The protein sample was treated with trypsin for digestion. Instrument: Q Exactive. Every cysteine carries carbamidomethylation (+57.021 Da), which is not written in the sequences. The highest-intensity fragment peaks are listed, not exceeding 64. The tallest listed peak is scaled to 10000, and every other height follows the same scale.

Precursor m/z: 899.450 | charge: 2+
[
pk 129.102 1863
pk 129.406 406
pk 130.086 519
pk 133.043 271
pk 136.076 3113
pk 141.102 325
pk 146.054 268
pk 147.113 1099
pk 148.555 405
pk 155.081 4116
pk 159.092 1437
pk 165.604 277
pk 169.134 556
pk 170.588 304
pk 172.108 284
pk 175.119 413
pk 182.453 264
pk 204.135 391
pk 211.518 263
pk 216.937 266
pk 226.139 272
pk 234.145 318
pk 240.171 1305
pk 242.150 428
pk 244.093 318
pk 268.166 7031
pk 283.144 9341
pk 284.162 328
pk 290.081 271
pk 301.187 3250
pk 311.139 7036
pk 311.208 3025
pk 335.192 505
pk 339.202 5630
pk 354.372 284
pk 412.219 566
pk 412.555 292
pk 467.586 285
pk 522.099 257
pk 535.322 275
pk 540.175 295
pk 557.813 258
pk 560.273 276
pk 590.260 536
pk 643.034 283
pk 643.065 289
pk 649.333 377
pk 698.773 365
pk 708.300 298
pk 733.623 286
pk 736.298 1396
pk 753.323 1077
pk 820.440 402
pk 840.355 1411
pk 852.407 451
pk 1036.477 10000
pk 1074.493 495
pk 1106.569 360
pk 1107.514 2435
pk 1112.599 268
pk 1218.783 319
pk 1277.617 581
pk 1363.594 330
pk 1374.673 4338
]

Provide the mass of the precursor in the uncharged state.
In daltons, 1796.885, from (m/z − 1.00728) × 2.

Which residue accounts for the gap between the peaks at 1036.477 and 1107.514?
Here the gap is 71.037, a match for alanine (A) with its residue mass of 71.037.

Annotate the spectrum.
y1 +K = 147.113 | y2 +G = 204.135 | y3 +P = 301.187 | y5 +CE = 590.260 | y6 +Y = 753.323 | y7 +S = 840.355 | y9 +PV = 1036.477 | y10 +A = 1107.514 | y12 +GL = 1277.617 | y13 +P = 1374.673 | b2 +FY = 311.139 | y1-H2O = 129.102 | y1-NH3 = 130.086 | y3-NH3 = 284.162 | y4-H2O = 412.219 | y6-NH3 = 736.298 | a2 = 283.144 | internal PG = 155.081 | internal GLA = 242.150 | internal LPG = 268.166 | internal CE = 290.081 | internal PGLA = 339.202 | internal PGLAPV = 535.322 | internal SYCE = 540.175 | C(cam) immonium = 133.043 | Y immonium = 136.076

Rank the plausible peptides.
  FYLPGLAPVSYCEPGK, almost certain, 99%

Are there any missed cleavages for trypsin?
No site was missed.

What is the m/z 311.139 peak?
That peak, m/z 311.139, is b2: the first 2 residues (FY), charge 1+.

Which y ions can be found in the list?
y1, y2, y3, y5, y6, y7, y9, y10, y12 and y13.